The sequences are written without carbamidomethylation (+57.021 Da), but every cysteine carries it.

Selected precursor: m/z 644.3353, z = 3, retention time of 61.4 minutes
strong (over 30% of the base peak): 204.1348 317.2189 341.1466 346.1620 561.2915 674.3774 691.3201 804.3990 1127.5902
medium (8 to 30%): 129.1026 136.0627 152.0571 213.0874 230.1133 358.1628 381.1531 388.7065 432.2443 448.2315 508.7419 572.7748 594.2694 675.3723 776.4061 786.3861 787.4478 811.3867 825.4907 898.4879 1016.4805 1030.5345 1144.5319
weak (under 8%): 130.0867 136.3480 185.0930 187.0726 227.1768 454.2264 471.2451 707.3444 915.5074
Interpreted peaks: 204.1348: y(2); 317.2189: y(3); 432.2443: y(4); 561.2915: y(5); 674.3774: y(6); 787.4478: y(7); 915.5074: y(8); 1030.5345: y(9); 1127.5902: y(10); 448.2315: b(5); 691.3201: b(7); 346.1620: b(7)++; 804.3990: b(8); 1016.4805: b(10); 508.7419: b(10)++; 1144.5319: b(11); 572.7748: b(11)++; 129.1026: y(1)-H2O; 130.0867: y(1)-NH3; 898.4879: y(8)-NH3; 786.3861: b(8)-H2O; 776.4061: a(8); 185.0930: internal PD-CO; 213.0874: internal PD; 227.1768: internal LI; 341.1466: internal PDQ; 358.1628: internal IED; 381.1531: internal HQD; 454.2264: internal QDLP; 471.2451: internal LIED
Plausible peptides:
1. PGGVHQDLPDQLIEDIGK	0.99
Elemental formula: C84H135N23O29; Error: +2.3 ppm; Bonds covered: 11 of 17; Species: Brucella abortus; Precursor neutral mass: 1929.984 Da; Order not fixed by the main ion series: P1-H5, Q6-D7, G17-K18

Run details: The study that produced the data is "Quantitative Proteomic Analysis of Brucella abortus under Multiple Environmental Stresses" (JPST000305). In terms of species, the sample is from Brucella abortus. Experimental condition: strain: 104-M; material: cells. Digestion enzyme: trypsin. The experiment used Q Exactive as its mass spectrometer.